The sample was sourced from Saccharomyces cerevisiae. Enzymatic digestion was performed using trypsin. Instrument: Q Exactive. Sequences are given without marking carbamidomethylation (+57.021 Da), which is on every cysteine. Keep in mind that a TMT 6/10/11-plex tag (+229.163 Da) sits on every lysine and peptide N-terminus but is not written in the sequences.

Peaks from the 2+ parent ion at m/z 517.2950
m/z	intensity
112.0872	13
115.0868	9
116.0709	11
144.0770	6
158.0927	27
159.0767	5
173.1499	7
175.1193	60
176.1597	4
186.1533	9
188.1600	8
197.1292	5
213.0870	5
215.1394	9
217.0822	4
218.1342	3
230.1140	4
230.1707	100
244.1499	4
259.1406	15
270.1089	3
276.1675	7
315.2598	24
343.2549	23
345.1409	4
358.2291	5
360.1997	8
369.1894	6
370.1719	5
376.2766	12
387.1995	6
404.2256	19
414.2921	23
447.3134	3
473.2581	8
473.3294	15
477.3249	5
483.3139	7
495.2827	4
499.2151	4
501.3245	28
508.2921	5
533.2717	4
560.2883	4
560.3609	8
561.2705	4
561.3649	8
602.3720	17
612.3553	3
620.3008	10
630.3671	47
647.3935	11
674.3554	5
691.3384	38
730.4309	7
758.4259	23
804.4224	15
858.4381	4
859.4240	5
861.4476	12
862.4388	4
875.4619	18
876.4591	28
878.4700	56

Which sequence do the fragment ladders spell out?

Precursor m/z 517.2950, charge 2+, neutral mass 1032.575 Da.

y series (read from the C-terminus; start 19.018, water plus a proton):
y1 175.1193: +156.1015 = R
y2 276.1675: +101.0482 = T
y3 404.2256: +128.0581 = Q
y4 533.2717: +129.0461 = E
y5 620.3008: +87.0291 = S
y6 691.3384: +71.0376 = A
Subtract the last y ion from the whole peptide (MH+): 342.24 = L/I with the terminal +229.16

Reading from the N-terminal end, the b series starts at a proton (1.007):
b1 343.2549: +342.2476 = L/I with the terminal +229.16
b2 414.2921: +71.0372 = A
b3 501.3245: +87.0324 = S
b4 630.3671: +129.0426 = E
b5 758.4259: +128.0588 = Q
From the final b ion to the full peptide (MH+, water subtracted): 257.15 = a mass that would fit R + T

Result: IASEQTR, 1032.577 Da (calculated). Caveat: nothing in these steps tells L from I.

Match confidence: confident, 99%
Marked peaks: 175.12 y1, 276.17 y2, 404.23 y3, 533.27 y4, 620.30 y5, 691.34 y6, 343.25 b1, 414.29 b2, 501.32 b3, 630.37 b4, 758.43 b5, 158.09 y1-NH3, 259.14 y2-NH3, 387.20 y3-NH3, 483.31 b3-H2O, 612.36 b4-H2O, 315.26 a1, 473.33 a3, 602.37 a4, 730.43 a5, 508.29 precursor-H2O++, 159.08 internal AS, 217.08 internal SE, 230.11 internal QT, 345.14 internal SEQ, 112.09 immonium R-NH3, 230.17 tag ion